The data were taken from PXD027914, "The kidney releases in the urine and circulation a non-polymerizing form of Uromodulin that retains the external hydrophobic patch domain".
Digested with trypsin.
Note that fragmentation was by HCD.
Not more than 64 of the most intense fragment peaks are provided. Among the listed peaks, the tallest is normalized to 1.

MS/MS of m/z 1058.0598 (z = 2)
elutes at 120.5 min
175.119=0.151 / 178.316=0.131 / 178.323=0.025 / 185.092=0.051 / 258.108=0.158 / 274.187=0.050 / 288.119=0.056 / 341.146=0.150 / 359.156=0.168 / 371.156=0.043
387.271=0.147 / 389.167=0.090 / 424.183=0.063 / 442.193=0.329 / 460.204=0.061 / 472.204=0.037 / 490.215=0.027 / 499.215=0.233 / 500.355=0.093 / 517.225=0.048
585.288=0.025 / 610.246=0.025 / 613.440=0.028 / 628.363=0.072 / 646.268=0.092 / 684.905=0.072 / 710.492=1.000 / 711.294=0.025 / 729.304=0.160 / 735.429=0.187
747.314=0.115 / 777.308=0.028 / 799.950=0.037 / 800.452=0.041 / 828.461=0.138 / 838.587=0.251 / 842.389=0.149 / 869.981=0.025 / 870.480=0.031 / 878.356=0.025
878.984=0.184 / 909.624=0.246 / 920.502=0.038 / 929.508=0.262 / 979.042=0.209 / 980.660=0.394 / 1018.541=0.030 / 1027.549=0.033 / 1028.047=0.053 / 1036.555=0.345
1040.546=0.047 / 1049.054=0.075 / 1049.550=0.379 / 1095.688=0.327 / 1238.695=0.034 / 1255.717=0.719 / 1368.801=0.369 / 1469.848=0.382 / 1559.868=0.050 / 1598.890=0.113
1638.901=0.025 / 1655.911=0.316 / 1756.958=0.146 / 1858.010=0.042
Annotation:
mz,ion
710.49,y6
1049.55,p-17(2+)
838.59,y7
175.12,y1
387.27,y3
500.36,y4
389.17,internal TTGE
1049.05,p-18(2+)
288.12,internal TGE
274.19,y2
613.44,y5
Top candidate: DVTTGETLC[Carbamidomethyl]NADKPIILVR, probability 90%
Modifications: carbamidomethylation on C9 | Stretches of unproven order: D1-D12